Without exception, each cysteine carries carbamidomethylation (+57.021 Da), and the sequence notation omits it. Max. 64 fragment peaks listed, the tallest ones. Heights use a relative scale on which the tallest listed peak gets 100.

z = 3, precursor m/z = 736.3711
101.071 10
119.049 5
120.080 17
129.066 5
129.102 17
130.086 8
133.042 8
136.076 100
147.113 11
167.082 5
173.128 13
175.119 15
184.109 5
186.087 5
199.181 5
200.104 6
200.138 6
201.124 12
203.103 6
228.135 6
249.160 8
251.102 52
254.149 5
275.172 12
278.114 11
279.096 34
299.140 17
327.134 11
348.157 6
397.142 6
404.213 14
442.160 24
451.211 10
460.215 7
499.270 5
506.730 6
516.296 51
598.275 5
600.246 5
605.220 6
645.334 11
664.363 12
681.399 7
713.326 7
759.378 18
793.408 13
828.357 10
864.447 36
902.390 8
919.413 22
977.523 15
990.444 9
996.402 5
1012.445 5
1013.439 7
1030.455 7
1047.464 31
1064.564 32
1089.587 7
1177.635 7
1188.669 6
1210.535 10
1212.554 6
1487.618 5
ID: QMDKNLDGQLSLAEFIEGAK, 0.99
Chemical formula: C95H155N25O33S
Matched intensity: 34%
Bond coverage: 10 of 19
Measured neutral mass: 2206.091 Da
Explained peaks: 101.071 (a1) | 120.080 (immonium F) | 129.102 (y1-H2O) | 130.086 (y1-NH3) | 147.113 (y1) | 200.138 (y2-H2O) | 201.124 (y2-NH3) | 275.172 (y3) | 348.157 (AEF internal) | 404.213 (y4) | 506.730 (b9-H2O 2+) | 600.246 (b5-NH3) | 664.363 (y6) | 713.326 (b6-NH3) | 793.408 (y7) | 828.357 (b7-NH3) | 864.447 (y8) | 902.390 (b8) | 977.523 (y9) | 1012.445 (b9-H2O) | 1013.439 (b9-NH3) | 1030.455 (b9) | 1064.564 (y10) | 1177.635 (y11) | 1212.554 (b11-H2O)

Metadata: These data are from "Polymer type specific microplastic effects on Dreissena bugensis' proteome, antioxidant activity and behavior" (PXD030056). Taxon: Dreissena rostriformis bugensis. Recorded for this sample: material: digestive gland. The sample was digested using trypsin. Instrument used: Q Exactive HF-X.